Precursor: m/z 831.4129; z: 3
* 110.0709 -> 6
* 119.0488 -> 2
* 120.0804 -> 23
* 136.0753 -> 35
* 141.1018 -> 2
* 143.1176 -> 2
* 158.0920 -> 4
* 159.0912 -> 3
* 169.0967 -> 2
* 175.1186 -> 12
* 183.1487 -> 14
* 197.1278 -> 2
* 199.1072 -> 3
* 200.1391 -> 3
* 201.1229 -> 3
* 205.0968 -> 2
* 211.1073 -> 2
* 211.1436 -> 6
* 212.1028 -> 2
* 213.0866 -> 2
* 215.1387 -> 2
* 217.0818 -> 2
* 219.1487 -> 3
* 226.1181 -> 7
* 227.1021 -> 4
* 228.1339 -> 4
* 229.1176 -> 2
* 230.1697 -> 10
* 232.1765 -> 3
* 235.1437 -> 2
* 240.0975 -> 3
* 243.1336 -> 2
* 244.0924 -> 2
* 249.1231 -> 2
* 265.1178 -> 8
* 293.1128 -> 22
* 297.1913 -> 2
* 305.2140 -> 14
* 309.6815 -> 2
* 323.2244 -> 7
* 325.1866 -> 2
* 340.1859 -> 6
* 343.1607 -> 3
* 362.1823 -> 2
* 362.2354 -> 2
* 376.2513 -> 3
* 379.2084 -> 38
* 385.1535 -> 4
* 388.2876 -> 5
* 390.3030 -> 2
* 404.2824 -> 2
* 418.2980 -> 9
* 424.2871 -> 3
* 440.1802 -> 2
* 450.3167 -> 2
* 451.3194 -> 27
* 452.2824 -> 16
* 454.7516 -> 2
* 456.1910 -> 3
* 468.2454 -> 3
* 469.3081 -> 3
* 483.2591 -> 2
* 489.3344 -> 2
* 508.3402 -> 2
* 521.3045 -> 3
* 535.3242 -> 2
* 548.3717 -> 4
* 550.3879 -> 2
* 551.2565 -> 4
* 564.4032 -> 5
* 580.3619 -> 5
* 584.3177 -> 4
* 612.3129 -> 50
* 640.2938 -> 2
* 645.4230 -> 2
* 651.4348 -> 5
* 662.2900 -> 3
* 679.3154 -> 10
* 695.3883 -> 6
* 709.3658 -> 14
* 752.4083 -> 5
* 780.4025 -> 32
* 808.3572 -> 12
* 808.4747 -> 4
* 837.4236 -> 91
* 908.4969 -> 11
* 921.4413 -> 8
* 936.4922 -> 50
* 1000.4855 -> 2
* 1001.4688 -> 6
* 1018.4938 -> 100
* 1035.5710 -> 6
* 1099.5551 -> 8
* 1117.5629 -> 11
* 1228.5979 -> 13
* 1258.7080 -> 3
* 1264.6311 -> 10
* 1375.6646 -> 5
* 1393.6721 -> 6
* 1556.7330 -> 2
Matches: {"(+304.21)-FC(+57.02)PAGVYEFVPLEQGDGFR": "very high, 99%"}
Formula: C109[13C]7H167N25[15N]2O32S | Mass error: +0.1 ppm | Bonds covered: 16 of 18 | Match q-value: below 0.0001 | Protein: Electron transfer flavoprotein-ubiquinone oxidoreductase, mitochondrial (Etfdh, Q921G7) | Species: Mus musculus
Annotated peaks: 175.1186 = y1, 379.2084 = y3, 551.2565 = y5, 679.3154 = y6, 808.3572 = y7, 921.4413 = y8, 1018.4938 = y9, 1117.5629 = y10, 1264.6311 = y11, 1393.6721 = y12, 1556.7330 = y13, 452.2824 = b1, 612.3129 = b2, 709.3658 = b3, 780.4025 = b4, 837.4236 = b5, 936.4922 = b6, 1099.5551 = b7, 1228.5979 = b8, 1375.6646 = b9, 158.0920 = y1-NH3, 362.1823 = y3-NH3, 662.2900 = y6-NH3, 1000.4855 = y9-H2O, 1001.4688 = y9-NH3, 424.2871 = a1, 584.3177 = a2, 752.4083 = a4, 908.4969 = a6, 141.1018 = internal-PA-CO, 169.0967 = internal-PA, 183.1487 = internal-PL-CO, 197.1278 = internal-VP, 205.0968 = internal-GF, 211.1436 = internal-PL, 215.1387 = internal-LE-CO, 226.1181 = internal-PAG, 228.1339 = internal-AGV, 243.1336 = internal-LE, 265.1178 = internal-YE-CO, 293.1128 = internal-YE, 325.1866 = internal-PAGV, 340.1859 = internal-PLE, 440.1802 = internal-YEF, 468.2454 = internal-PLEQ, 640.2938 = internal-PLEQGD, 120.0804 = Imm-F, 136.0753 = Imm-Y, 305.2140 = tag ion

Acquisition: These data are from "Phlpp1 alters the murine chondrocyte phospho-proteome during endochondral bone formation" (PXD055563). This one is from Mus musculus. The sample: material: chondrocytes; extract: total protein (unenriched); fraction: 06. Digestion protease: trypsin. Source instrument: Orbitrap Fusion Lumos.